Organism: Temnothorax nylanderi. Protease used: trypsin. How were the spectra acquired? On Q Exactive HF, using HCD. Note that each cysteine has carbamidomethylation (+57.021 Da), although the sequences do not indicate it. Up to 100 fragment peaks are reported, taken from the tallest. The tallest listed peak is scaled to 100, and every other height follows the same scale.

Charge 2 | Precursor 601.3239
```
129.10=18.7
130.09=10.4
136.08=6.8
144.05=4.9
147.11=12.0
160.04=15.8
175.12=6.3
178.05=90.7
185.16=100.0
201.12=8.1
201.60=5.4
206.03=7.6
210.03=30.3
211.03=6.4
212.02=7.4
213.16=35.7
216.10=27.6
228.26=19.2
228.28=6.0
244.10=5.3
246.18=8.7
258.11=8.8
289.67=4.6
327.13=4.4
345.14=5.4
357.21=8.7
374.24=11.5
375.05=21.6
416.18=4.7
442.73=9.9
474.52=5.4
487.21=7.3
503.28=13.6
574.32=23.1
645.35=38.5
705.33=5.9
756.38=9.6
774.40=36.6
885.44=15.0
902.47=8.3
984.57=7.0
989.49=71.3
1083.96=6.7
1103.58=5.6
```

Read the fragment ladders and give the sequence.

The precursor at m/z 601.3239, charge 2+, has a neutral mass of 1200.633 Da.

Reading from the C-terminal end, the y series starts at water plus a proton (19.018):
y1 147.11: +128.09 = K
y2 246.18: +99.07 = V
y3 374.24: +128.06 = Q
y4 503.28: +129.04 = E
y5 574.32: +71.04 = A
y6 645.35: +71.03 = A
y7 774.40: +129.05 = E
y8 902.47: +128.07 = Q
y9 989.49: +87.02 = S
What is left from the last y ion to MH+: 212.15 = a gap that fits L/I + V (order open)

Result: <212.15>SQEAAEQVK, incomplete where a mass is shown.

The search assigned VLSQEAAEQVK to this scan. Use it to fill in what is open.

Gap 212.15 -> VL (212.152)
Its calculated mass is 1200.635 Da, and the precursor gives 1200.633.

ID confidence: 0.99
Explained peaks: 147.11: y1 | 246.18: y2 | 374.24: y3 | 503.28: y4 | 574.32: y5 | 645.35: y6 | 774.40: y7 | 902.47: y8 | 989.49: y9 | 213.16: b2 | 129.10: y1-H2O | 130.09: y1-NH3 | 357.21: y3-NH3 | 756.38: y7-H2O | 885.44: y8-NH3 | 442.73: y8-H2O 2+ | 185.16: a2 | 201.12: internal LS | 216.10: internal SQ | 258.11: internal QE | 345.14: internal SQE | 416.18: internal SQEA